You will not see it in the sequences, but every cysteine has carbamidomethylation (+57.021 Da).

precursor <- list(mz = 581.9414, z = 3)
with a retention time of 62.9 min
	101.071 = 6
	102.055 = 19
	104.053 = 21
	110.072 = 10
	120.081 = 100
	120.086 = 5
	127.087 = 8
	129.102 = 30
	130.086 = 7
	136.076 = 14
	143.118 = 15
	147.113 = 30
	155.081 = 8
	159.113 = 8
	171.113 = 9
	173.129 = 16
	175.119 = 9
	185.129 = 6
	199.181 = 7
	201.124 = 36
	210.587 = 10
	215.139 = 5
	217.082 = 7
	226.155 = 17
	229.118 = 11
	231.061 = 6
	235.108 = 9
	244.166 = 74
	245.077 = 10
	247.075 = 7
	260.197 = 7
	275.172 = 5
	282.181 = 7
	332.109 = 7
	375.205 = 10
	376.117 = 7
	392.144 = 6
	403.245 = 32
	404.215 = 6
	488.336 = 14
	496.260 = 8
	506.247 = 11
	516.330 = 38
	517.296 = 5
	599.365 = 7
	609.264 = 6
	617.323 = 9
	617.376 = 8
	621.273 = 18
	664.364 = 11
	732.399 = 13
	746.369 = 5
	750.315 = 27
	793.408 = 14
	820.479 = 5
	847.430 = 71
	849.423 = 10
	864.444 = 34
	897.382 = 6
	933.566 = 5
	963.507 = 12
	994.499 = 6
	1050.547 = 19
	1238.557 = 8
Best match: RVFITDDFQ[+0.9840]DMMPK (99%)
Modifications: deamidation on Q9 | Formula: C77H118N18O24S2 | Calculated mass: 1742.8008 Da | Precursor mass error: +0.9 ppm | Backbone bonds with an ion: 11 of 13 | Observed mass: 1742.802 Da | Order taken from the database: R1-F3
Fragment ions: 104.053 imm. M, 120.081 imm. F, 129.102 y1-H2O+, 130.086 y1-NH3+, 147.113 y1+, 215.139 int. IT, 217.082 int. TD, 226.155 y2-H2O+, 231.061 int. DD, 244.166 y2+, 245.077 int. Q[+0.9840]D, 247.075 int. DM, 332.109 int. TDD, 375.205 y3+, 376.117 int. Q[+0.9840]DM, 392.144 int. DFQ[+0.9840], 403.245 b3+, 488.336 a4+, 506.247 y4+, 516.330 b4+, 599.365 b5-H2O+, 617.376 b5+, 621.273 y5+, 732.399 b6+, 750.315 y6+, 847.430 b7+, 897.382 y7+, 994.499 b8+, 1238.557 b10+

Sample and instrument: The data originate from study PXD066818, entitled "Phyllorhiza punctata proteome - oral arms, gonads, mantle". The sample: organism: Phyllorhiza punctata; material: mantle; setting: aquarium-maintained adults. The protease used was trypsin. Spectrometer: Q Exactive HF.